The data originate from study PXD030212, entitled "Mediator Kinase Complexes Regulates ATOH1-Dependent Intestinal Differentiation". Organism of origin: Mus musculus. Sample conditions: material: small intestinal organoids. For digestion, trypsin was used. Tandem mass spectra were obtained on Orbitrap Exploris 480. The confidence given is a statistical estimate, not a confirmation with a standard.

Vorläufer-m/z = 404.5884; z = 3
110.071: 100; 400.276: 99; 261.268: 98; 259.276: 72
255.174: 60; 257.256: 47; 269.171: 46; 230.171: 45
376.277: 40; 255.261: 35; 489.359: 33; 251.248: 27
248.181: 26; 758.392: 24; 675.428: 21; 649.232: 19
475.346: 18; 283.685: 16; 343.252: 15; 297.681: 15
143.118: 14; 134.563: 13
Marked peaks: 110.071 is Imm-H, 230.171 is cleaved tag, 269.171 is b3++, 297.681 is b4++, 343.252 is b1, 376.277 is y1, 400.276 is b2, 489.359 is y2, 675.428 is y4
Best hit: (tmt)-IGHGELK(tmt) - 75% or (tmt)-LGHGELK(tmt) - 20%
I/L variants: identical fragment masses.